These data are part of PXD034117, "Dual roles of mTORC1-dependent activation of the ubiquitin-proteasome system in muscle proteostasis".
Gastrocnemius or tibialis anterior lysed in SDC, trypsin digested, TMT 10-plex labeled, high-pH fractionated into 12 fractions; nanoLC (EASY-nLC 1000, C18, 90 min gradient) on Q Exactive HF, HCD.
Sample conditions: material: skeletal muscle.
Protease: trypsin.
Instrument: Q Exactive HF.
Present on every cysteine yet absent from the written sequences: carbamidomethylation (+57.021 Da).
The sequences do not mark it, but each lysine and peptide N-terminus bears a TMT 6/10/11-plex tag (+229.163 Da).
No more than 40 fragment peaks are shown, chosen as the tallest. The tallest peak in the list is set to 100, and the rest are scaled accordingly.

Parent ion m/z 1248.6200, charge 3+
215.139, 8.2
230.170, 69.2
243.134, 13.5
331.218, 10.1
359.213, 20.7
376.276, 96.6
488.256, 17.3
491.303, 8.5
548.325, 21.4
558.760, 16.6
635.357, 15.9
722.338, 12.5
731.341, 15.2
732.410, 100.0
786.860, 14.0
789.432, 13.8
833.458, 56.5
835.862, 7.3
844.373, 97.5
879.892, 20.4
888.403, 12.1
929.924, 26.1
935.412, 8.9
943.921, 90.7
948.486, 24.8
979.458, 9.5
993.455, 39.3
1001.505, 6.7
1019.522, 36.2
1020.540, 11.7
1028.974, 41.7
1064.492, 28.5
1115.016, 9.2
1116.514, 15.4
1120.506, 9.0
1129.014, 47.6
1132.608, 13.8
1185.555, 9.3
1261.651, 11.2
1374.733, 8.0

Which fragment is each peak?
215.139 internal EI-CO, 230.170 whole tag, 243.134 internal EI, 331.218 a1, 359.213 b1, 376.276 y1, 488.256 b2, 491.303 y2, 548.325 y3, 558.760 b8^2, 635.357 y4, 722.338 b11^2, 731.341 b5, 732.410 y5, 786.860 b12^2, 833.458 y6, 835.862 b13-NH3^2, 844.373 b13^2, 879.892 b14^2, 935.412 b15-NH3^2, 943.921 b15^2, 948.486 y7, 993.455 b16^2, 1001.505 y8-H2O, 1019.522 y8, 1020.540 y18-NH3^2, 1028.974 b17^2, 1064.492 b18^2, 1116.514 b8, 1120.506 b19-NH3^2, 1129.014 b19^2, 1132.608 y9, 1185.555 b20^2, 1261.651 y10, 1374.733 y11

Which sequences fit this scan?
EEGGENRDQAQEDAQVAAEILEIADTPSGDK
Estimated confidence: 99%